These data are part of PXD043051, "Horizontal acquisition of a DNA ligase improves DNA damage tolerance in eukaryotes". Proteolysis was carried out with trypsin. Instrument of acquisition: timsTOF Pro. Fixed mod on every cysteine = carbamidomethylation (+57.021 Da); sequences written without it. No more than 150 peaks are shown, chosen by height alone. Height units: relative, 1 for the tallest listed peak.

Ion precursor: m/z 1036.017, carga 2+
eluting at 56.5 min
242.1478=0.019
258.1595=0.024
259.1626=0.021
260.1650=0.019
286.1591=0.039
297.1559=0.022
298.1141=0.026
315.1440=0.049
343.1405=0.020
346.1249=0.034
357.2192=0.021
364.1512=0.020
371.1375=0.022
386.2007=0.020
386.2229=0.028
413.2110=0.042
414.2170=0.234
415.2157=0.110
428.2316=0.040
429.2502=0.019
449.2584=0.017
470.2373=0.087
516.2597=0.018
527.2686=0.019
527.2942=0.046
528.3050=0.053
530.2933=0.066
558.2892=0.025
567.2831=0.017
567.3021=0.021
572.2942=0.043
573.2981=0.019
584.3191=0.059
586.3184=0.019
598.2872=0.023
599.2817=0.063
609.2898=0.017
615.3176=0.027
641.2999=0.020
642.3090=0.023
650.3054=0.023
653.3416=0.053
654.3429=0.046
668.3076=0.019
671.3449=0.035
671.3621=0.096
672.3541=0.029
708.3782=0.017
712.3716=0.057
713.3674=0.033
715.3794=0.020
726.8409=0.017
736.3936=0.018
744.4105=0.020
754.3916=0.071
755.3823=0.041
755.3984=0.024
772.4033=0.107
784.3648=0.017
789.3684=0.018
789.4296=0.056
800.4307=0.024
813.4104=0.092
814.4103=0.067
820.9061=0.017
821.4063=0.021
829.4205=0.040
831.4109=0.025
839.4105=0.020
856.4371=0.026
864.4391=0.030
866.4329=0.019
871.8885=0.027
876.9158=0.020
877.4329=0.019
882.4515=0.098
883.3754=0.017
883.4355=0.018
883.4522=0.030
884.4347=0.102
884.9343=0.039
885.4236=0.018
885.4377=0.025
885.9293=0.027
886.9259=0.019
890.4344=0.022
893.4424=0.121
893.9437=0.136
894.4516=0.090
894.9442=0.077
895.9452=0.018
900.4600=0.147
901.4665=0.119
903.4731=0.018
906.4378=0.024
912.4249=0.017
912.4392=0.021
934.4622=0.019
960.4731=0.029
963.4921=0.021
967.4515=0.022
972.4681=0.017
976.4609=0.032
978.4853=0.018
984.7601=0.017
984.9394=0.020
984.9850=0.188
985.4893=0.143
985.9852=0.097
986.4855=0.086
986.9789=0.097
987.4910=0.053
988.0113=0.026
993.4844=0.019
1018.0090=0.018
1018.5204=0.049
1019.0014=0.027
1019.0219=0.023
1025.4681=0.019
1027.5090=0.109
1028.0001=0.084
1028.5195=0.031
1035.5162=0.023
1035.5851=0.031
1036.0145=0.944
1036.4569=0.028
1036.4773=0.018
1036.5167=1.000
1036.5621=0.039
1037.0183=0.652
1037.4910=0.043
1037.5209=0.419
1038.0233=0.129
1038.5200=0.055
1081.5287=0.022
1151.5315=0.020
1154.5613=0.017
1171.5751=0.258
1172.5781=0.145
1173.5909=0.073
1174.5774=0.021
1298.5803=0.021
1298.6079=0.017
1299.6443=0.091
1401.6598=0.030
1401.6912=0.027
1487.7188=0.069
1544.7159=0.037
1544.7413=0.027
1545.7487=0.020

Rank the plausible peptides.
VWQLGSTQPNFTLEGHEK
Conf.: secure

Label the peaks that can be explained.
1036.5167 (precursor 2+ 13C) | 1036.0145 (precursor 2+) | 1037.0183 (precursor 2+ 13C2) | 1037.5209 (precursor 2+ 13C3) | 1171.5751 (y10) | 414.2170 (b3) | 900.4600 (b8) | 1172.5781 (y10 13C) | 893.9437 (y16 2+ 13C) | 893.4424 (y16 2+) | 901.4665 (b8 13C) | 1027.5090 (precursor-NH3 2+) | 772.4033 (b7) | 884.4347 (y16-H2O 2+) | 882.4515 (b8-H2O) | 813.4104 (y7) | 1299.6443 (y11) | 894.4516 (y16 2+ 13C2) | 470.2373 (y4) | 1173.5909 (y10 13C2) | 754.3916 (b7-H2O) | 1487.7188 (y13) | 814.4103 (y7 13C) | 599.2817 (y5) | 584.3191 (b5) | 712.3716 (y6) | 653.3416 (b6-H2O) | 315.1440 (WQ internal) | 527.2942 (b4) | 654.3429 (b6-H2O 13C) | 413.2110 (y3) | 755.3823 (b7-NH3) | 829.4205 (y15 2+) | 428.2316 (WQL internal) | 286.1591 (b2) | 884.9343 (y16-H2O 2+ 13C) | 671.3449 (b6) | 883.4522 (b8-H2O 13C) | 672.3541 (b6 13C) | 960.4731 (y8) | 386.2229 (a3) | 1544.7413 (y14) | 885.4377 (y16-H2O 2+ 13C2) | 258.1595 (a2) | 755.3984 (b7-H2O 13C) | 567.3021 (b5-NH3) | 821.4063 (y15-NH3 2+ 13C) | 744.4105 (a7) | 1545.7487 (y14 13C) | 883.4355 (b8-NH3) | 820.9061 (y15-NH3 2+) | 1154.5613 (y10-NH3)

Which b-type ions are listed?
b2, b3, b4, b5, b6, b7 and b8.